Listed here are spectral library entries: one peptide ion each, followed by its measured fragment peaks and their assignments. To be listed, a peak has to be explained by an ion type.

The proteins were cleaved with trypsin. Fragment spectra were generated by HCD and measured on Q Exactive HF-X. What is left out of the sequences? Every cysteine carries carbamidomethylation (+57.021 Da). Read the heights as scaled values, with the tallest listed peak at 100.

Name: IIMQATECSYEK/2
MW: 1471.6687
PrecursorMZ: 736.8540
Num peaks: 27
101.073 4 Imm-Q
104.055 24 Imm-M
129.104 12 y1-H2O
147.115 9 y1
199.183 100 a2
200.106 4 int(QA)
227.179 75 b2
260.110 32 int(MQ)
276.157 6 y2
331.148 10 int(MQA)
358.222 5 b3
373.195 6 int(IMQ)
439.225 6 y3
444.232 5 int(IMQA)
526.259 9 y4
549.241 11 y9-H2O++
615.253 4 y10-NH3++
623.767 7 y10++
686.291 16 y5
815.333 12 y6
916.385 35 y7
969.417 5 y8-H2O
987.422 65 y8
1098.453 17 y9-NH3
1115.481 26 y9
1246.524 56 y10
1359.616 5 y11
Reliability: 99%

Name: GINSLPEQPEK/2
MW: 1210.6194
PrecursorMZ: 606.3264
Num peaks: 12
129.104 56 y1-H2O
130.088 11 y1-NH3
143.120 35 a2
147.115 35 y1
171.115 12 b2
276.160 11 y2
354.183 19 b4-H2O
355.166 20 b4-NH3
372.194 20 b4
373.213 35 y3
727.372 100 y6
1041.533 12 y9
Reliability: 99%

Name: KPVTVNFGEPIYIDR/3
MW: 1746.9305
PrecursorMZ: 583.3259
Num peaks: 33
102.057 17 Imm-E
120.083 50 Imm-F
136.077 8 Imm-Y
175.121 26 y1
183.152 49 int(PI-CO)
187.074 11 int(GE)
201.126 4 int(VT)
211.147 20 int(PI)
234.129 4 int(NF-CO)
262.122 6 int(NF)
290.151 7 y2
307.218 5 b3-H2O
325.227 10 b3
334.142 4 int(FGE)
374.214 5 int(PIY)
388.724 60 y6++
403.235 15 y3
426.276 7 b4
511.297 4 int(PVTVN)
525.347 11 b5
566.301 92 y4
622.364 7 b6-NH3
639.391 31 b6
679.386 28 y5
759.415 4 y6-NH3
776.441 100 y6
786.467 9 b7
826.457 4 b8-NH3
843.483 19 b8
905.476 4 y7
955.503 4 b9-NH3
962.507 7 y8
972.528 30 b9
Reliability: 99%

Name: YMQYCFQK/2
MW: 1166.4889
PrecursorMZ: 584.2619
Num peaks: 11
101.073 32 Imm-Q
120.083 24 Imm-F
129.104 52 y1-H2O
136.078 100 Imm-Y
147.115 32 y1
267.120 97 a2
422.247 20 y3
582.280 27 y4
745.344 39 y5
856.378 37 y6-NH3
873.406 43 y6
Reliability: 99%

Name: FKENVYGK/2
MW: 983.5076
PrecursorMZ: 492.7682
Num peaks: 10
120.083 25 Imm-F
129.104 89 y1-H2O
130.088 6 y1-NH3
136.078 100 Imm-Y
147.115 11 y1
204.137 23 y2
276.172 20 b2
367.203 8 y3
419.233 10 y7++
709.361 24 y6
Reliability: 99%